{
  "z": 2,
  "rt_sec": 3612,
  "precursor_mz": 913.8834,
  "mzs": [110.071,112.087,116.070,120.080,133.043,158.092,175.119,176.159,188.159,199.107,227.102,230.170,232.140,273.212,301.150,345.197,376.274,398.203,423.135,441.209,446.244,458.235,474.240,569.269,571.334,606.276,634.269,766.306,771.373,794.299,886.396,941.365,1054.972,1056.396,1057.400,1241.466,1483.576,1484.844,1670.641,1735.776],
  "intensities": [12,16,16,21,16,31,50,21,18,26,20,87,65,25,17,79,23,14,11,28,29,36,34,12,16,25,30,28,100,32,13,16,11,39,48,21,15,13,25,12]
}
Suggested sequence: [TMT6plex]-DEC[Carbamidomethyl]C[Carbamidomethyl]FDANQPEGR
Chance of being right: 99%
Elemental formula: C70[13C]4H112N21[15N]O28S2
Explained intensity: 79%
Backbone bonds with an ion: 10 of 12
Protein: Disintegrin and metalloproteinase domain-containing protein 10 (ADAM10, O14672)
Location: 481-493
Residues whose order the peaks leave open: A7-N8, P10-E11
Assignments: [(771.37, "y7"), (230.17, "whole tag"), (345.20, "b1"), (232.14, "y2"), (175.12, "y1"), (1057.40, "b6 13C"), (1056.40, "b6"), (458.24, "y4"), (474.24, "b2"), (794.30, "b4"), (158.09, "y1-NH3"), (634.27, "b3"), (446.24, "a2"), (441.21, "y4-NH3"), (766.31, "a4"), (199.11, "internal-PE-CO"), (606.28, "a3"), (120.08, "imm(F)"), (1241.47, "b8"), (227.10, "internal-PE"), (112.09, "imm(R-NH3)"), (133.04, "imm(C(cam))"), (941.37, "b5"), (886.40, "y8"), (569.27, "y5-NH3"), (423.14, "internal-C[Carbamidomethyl]FD")]

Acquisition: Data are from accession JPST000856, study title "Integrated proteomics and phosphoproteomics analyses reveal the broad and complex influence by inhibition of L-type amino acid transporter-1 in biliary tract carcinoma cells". The biological source of the sample is Homo sapiens. Sample conditions: strain: KKU-213; material: biliary tract cancer cells; extract: whole proteome. Cleavage enzyme: trypsin. The experiment used Q Exactive as its mass spectrometer.